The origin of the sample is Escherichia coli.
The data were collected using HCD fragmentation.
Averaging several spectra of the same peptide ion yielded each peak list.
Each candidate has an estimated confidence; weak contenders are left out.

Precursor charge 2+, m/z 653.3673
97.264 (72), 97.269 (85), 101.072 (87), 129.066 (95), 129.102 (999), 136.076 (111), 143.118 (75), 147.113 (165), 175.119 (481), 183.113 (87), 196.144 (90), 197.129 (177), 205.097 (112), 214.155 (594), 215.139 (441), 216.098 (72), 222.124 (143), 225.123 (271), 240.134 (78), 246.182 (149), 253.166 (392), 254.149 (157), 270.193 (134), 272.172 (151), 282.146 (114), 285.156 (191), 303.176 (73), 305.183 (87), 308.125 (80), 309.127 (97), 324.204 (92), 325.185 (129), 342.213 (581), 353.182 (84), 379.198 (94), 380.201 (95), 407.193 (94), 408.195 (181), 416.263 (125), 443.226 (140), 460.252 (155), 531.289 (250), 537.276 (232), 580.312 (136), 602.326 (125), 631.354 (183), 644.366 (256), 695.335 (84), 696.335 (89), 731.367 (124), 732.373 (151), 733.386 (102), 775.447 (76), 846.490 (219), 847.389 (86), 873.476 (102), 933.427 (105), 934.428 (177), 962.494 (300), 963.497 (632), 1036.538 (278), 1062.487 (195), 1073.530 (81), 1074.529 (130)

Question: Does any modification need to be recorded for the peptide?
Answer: None.

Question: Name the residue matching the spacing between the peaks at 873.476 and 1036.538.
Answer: Delta = 163.062; match: tyrosine (Y) (residue mass 163.063).

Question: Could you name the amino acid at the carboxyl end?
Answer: Arginine (R).

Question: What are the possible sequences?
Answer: IRYTQIAPTSR (very high)

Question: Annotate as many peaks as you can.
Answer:
  101.072 Q immonium
  136.076 Y immonium
  175.119 y1
  253.166 b2-17
  270.193 b2
  443.226 y4-17
  460.252 y4
  531.289 y5
  775.447 b6
  846.490 b7
  873.476 y8
  1036.538 y9

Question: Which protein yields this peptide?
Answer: Trehalose-6-phosphate synthase (otsA, P31677), residues 291 to 301.